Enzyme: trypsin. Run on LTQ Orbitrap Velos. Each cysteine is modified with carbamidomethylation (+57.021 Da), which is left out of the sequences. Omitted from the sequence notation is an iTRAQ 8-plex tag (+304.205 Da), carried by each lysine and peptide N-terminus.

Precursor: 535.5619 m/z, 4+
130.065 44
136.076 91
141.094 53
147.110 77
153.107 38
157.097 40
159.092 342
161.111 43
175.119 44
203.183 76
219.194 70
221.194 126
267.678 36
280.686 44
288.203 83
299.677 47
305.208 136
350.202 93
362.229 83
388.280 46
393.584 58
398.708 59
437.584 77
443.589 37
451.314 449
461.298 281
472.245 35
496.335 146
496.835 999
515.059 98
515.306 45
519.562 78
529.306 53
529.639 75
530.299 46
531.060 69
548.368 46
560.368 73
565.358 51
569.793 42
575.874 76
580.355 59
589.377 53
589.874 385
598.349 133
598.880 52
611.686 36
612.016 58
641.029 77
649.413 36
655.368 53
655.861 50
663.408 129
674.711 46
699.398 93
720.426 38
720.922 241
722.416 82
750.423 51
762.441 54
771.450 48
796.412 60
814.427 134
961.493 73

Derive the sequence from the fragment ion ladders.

Charge 4+ and m/z 535.5619 put the neutral mass of the precursor at 2138.218 Da.

The y-ion series, read from the C-terminus, with a start of 19.018 (water plus a proton):
y1 451.314: +432.296 = K(+304.21)
y2 598.349: +147.035 = M(+15.99)
y3 699.398: +101.049 = T
y4 814.427: +115.029 = D
y5 961.493: +147.066 = F
Whole peptide (MH+) minus the last y ion: 1177.73 = an unassigned stretch

b-ion ladder, read starting at the N-terminus, from a single proton (1.007):
b1 362.229: +361.222 = G with the terminal +304.21
b2 461.298: +99.069 = V
b3 560.368: +99.070 = V

Joining the ladders at b 560.368 and y 961.493: 618.37 = a gap, perhaps K(+304.21) + W

Partial sequence: GVV[gap 618.37]FDTM(ox)K.

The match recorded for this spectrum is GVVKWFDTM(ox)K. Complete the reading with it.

618.37 Da is K(itraq8)W, whose residues add up to 618.380.
Total: 2138.233 Da calculated, 2138.218 Da from the precursor.

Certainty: 99%
What each peak is: 496.84 b4^2 | 451.31 y1 | 589.87 b5^2 | 159.09 immonium W | 461.30 b2 | 720.92 b7^2 | 305.21 tag ion | 814.43 y4 | 598.35 y2 | 663.41 b6^2 | 350.20 y3^2 | 699.40 y3 | 362.23 b1 | 519.56 parent-64^4 | 560.37 b3 | 961.49 y5 | 531.06 parent-18^4 | 796.41 y4-18 | 398.71 y4-18^2 | 762.44 b8-18^2 | 750.42 y4-64 | 771.45 b8^2 | 299.68 y2^2 | 267.68 y2-64^2 | 472.25 y5-18^2